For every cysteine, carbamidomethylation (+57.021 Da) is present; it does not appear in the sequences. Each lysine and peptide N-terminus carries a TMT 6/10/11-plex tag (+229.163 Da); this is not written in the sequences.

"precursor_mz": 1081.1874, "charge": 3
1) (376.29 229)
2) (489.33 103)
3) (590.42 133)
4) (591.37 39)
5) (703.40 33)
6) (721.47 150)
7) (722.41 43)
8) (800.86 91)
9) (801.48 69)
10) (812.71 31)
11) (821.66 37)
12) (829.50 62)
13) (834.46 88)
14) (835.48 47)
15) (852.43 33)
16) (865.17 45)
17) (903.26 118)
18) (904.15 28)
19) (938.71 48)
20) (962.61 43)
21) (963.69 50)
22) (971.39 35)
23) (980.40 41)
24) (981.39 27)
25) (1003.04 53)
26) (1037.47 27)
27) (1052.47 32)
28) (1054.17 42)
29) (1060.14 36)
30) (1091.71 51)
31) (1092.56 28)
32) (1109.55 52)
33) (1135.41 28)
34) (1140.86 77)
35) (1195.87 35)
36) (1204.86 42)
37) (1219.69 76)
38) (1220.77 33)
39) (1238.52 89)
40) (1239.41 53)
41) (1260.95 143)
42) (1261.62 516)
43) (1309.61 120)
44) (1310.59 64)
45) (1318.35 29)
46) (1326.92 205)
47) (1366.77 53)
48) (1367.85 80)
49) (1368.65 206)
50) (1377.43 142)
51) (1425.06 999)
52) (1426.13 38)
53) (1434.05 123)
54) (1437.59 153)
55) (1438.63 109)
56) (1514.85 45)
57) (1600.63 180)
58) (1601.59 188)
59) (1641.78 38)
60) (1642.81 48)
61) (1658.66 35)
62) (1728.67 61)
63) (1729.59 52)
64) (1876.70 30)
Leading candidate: YEDSQQEEAQYGAM(+15.99)FQEQLMTLK, probability 99%
Molecular formula: C135[13C]8H219N31[15N]2O48S2; Theoretical neutral mass: 3240.5361 Da; Backbone bonds with an ion: 19 of 22; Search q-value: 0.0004; Source protein: Nuclear mitotic apparatus protein 1 (NUMA1, Q14980); Organism: Homo sapiens; Measured neutral mass: 3240.540 Da
Matched peaks:
y1	376.29
y2	489.33
y3	590.42
y3 13C	591.37
y4-H2O	703.40
y4	721.47
y4 13C	722.41
b11++	800.86
y12++	821.66
b12++	829.50
y5	834.46
y5 13C	835.48
b5	852.43
y13++	903.26
y6	962.61
b6	980.40
b6 13C	981.39
y7	1091.71
y7 13C	1092.56
b7	1109.55
y8	1219.69
y8 13C	1220.77
b8	1238.52
b8 13C	1239.41
b19++	1260.95
b9	1309.61
b9 13C	1310.59
b20++	1326.92
y9	1366.77
b21++	1377.43
y22++	1425.06
b22++	1434.05
b10	1437.59
b10 13C	1438.63
b11	1600.63
b11 13C	1601.59
y12	1641.78
b13	1728.67
b13 13C	1729.59

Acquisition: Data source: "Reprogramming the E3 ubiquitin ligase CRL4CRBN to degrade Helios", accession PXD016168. The sample originates from Homo sapiens. Recorded for this sample: run type: fraction series; strain: Jurkat; material: cells; health: T-cell acute lymphoblastic leukemia cell line; time: 4 hours; tmt channels: vehicle (DMSO) x3, ALV1 1 µM, ALV2 1 µM; fraction: 2. The peptides come from proteins digested with trypsin. MS2 spectra: CID, acquired on Orbitrap Fusion Lumos. Low-resolution MS/MS; allow 0.5 m/z on fragment masses.